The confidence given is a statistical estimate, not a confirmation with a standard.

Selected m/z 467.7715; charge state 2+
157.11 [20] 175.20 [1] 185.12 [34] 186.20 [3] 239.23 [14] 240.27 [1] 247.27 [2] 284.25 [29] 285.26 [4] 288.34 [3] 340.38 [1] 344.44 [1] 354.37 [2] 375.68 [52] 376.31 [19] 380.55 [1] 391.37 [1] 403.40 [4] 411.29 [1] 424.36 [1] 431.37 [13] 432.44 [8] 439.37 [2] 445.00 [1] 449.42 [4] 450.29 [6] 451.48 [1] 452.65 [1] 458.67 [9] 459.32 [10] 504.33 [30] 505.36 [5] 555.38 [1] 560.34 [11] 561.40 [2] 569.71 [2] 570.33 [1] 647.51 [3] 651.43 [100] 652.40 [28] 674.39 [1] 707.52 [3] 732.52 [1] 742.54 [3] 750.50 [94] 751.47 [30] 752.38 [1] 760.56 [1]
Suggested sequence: ALVFESIR
Chance of being right: 0.80
Next best: ALVFESLR 0.15
The I/L forms fit the peaks equally well.
Measured neutral mass: 933.528 Da
Marked peaks (first sequence): 157.11 -> a2 or y1-H2O | 175.20 -> y1 | 185.12 -> b2 | 284.25 -> b3 | 288.34 -> y2 | 375.68 -> y6++ | 403.40 -> a4 | 431.37 -> b4 | 458.67 -> p-H2O++ | 504.33 -> y4 | 505.36 -> y4 M+1 | 560.34 -> b5 | 561.40 -> b5 M+1 | 647.51 -> b6 | 651.43 -> y5 | 652.40 -> y5 M+1 | 742.54 -> b7-H2O | 750.50 -> y6 | 751.47 -> y6 M+1

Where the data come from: Species listed for the study: Bathymodiolus thermophilus and Bathymodiolus azoricus. The sample: material: gill tissue. Proteolysis: trypsin. Low-resolution MS/MS; allow 0.5 m/z on fragment masses.